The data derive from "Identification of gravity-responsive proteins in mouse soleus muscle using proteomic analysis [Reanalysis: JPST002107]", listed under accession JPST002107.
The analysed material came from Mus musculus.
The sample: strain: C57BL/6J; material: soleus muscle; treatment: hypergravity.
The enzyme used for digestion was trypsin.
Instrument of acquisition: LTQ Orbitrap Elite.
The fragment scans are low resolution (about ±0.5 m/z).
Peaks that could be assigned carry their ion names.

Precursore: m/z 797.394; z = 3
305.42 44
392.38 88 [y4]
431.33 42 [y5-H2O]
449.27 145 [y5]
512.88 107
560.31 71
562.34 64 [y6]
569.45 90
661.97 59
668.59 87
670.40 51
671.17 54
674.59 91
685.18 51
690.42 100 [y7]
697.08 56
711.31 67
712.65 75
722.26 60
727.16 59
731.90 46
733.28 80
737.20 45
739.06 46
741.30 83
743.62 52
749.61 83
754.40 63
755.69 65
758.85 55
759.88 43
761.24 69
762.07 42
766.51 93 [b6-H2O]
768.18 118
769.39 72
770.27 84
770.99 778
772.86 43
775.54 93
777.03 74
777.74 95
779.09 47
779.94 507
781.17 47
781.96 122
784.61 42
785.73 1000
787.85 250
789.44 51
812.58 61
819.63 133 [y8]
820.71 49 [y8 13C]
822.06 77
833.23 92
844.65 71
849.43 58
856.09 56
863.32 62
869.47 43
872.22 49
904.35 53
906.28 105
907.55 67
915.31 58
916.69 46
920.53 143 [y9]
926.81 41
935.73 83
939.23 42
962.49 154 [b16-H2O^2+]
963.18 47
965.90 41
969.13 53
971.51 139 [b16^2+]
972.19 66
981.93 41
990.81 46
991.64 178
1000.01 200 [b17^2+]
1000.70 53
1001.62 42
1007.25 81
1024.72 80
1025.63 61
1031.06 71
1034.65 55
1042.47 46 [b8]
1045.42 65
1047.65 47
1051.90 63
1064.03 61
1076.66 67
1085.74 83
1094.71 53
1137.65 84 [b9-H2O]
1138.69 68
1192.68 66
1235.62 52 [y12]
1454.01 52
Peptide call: (cam)-ENKNLQEEISDLTEQLGSTGK [speculative, 30%]; alternatively E(cam)NKNLQEEISDLTEQLGSTGK [speculative, 15%]; alternatively ENK(cam)NLQEEISDLTEQLGSTGK [speculative, 15%]; alternatively ENKNLQEE(cam)ISDLTEQLGSTGK [speculative, 5%]; alternatively something else [speculative, 35%]
The peaks do not settle the modification site.
Neutral mass: 2389.160 Da